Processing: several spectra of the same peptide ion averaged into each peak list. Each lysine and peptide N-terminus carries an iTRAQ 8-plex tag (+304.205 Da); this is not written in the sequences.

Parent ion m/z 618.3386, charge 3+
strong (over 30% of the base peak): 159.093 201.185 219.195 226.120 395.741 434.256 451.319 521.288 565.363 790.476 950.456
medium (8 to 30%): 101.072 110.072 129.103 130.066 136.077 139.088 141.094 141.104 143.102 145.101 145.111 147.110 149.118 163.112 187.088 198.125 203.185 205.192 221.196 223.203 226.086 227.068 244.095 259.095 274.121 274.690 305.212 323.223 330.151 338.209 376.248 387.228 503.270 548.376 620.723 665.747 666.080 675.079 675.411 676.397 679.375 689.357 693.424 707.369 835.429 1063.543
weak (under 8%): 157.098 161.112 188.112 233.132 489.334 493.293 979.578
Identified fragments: 451.319 y1; 565.363 y2; 693.424 y3; 790.476 y4; 395.741 y4^2; 434.256 b1; 521.288 b2; 707.369 b3; 835.429 b4; 950.456 b5; 1063.543 b6; 675.411 y3-H2O; 676.397 y3-NH3; 387.228 y4-NH3^2; 689.357 b3-H2O; 493.293 a2; 679.375 a3; 198.125 int. PQ-CO; 226.120 int. PQ; 244.095 int. QD; 274.121 int. SW; 101.072 imm. Q; 159.093 imm. W; 305.212 tag ion
Likeliest peptide: ESWQDLPQNK
Reliability: 99%
Next best: none found
Elemental formula: C68[13C]14H129N21[15N]2O25
Monoisotopic mass: 1851.9940 Da
Explained intensity: 52%
Protein: Glucose-6-phosphate 1-dehydrogenase (zwf, P0AC53)
Protein positions: 362-371
Order not fixed by the main ion series: none

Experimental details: Species of origin: Escherichia coli. Fragmentation mode: HCD.